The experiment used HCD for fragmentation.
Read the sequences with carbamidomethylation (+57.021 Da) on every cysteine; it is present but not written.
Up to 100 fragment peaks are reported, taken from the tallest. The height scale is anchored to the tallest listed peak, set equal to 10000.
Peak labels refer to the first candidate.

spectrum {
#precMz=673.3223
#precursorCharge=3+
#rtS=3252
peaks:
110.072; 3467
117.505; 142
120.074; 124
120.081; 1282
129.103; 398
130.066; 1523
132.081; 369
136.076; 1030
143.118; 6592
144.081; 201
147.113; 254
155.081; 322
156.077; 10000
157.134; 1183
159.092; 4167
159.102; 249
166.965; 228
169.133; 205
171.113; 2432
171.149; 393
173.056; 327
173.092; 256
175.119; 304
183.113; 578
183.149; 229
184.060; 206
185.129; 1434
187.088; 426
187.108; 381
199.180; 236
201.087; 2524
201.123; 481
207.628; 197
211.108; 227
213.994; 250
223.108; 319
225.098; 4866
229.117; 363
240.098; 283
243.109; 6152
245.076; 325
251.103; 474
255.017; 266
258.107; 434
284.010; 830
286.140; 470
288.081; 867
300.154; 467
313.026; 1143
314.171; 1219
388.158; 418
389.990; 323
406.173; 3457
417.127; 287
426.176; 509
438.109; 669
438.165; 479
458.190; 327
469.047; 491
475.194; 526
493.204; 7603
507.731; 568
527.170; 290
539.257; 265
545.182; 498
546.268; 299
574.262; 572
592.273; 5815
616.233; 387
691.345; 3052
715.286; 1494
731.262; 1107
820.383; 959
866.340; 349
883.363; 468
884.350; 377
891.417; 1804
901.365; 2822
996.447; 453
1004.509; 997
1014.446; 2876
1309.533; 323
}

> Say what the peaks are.
ion	m/z
y1	156.077
y4	493.204
a2	143.118
y2	243.109
y5	592.273
y2-H2O	225.098
imm W	159.092
imm H	110.072
y3	406.173
y6	691.345
b9	1014.446
b8	901.365
int(AE)	201.087
b2	171.113
y8	891.417
b7	715.286
int(LA)	185.129
int(LAE)	314.171
int(LA-CO)	157.134
imm Y	136.076
y9	1004.509
y7	820.383
int(DGD)	288.081
y5-H2O	574.262
y4-H2O	475.194
int(EV-CO)	201.123
int(SY)	251.103
b3	286.140
b8-H2O	883.363
int(AEV)	300.154
b9-H2O	996.447
int(EQ)	258.107
y3-H2O	388.158
int(VS)	187.108
b8-NH3	884.350
int(EV)	229.117
int(DG)	173.056
b5	458.190
int(DE)	245.076
int(SY-CO)	223.108
int(DGDE)	417.127
int(EQ-H2O)	240.098
int(AE-CO)	173.092
int(EV-H2O)	211.108

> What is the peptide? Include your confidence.
AVDGDEQWILAEVVSYSH [very high]